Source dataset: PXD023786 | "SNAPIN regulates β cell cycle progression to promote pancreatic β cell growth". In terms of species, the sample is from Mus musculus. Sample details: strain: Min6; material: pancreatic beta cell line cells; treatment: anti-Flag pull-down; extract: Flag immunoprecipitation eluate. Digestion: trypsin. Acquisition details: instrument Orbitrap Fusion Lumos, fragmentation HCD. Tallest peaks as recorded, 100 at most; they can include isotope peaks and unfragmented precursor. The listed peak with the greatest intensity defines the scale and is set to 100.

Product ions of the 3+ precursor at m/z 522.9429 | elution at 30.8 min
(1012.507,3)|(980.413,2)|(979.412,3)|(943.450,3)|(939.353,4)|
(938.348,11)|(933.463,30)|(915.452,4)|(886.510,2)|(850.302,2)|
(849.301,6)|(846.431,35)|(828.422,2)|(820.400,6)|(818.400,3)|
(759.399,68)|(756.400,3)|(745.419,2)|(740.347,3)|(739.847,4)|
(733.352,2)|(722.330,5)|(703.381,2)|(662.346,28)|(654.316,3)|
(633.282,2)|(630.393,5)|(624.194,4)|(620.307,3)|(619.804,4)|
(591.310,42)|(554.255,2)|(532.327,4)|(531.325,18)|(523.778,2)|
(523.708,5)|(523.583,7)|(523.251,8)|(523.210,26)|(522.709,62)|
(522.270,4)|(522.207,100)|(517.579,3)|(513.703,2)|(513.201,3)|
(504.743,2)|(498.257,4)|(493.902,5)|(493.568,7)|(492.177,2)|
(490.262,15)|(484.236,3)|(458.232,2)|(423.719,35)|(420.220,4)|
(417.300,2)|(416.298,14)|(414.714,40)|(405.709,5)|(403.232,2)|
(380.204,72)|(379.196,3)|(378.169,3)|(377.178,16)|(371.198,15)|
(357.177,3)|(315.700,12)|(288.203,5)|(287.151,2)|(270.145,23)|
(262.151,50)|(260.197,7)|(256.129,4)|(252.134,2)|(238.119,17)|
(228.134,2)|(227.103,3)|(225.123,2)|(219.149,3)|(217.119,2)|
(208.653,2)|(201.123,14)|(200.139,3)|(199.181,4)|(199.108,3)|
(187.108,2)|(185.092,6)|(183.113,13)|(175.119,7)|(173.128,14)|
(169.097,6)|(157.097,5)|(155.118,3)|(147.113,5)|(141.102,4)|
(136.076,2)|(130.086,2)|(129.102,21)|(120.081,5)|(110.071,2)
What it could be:
* SLKPESGGN(+0.98)HIADLK, 0.70
* something unlisted, 0.30
Measured neutral mass: 1565.807 Da
Peak annotations:
110.07: immonium H
129.10: y1-H2O
130.09: y1-NH3
147.11: y1
173.13: a2
183.11: b2-H2O
201.12: b2
260.20: y2
504.74: b10++
619.80: y12++
620.31: y12++ 13C
654.32: b13++
1012.51: y10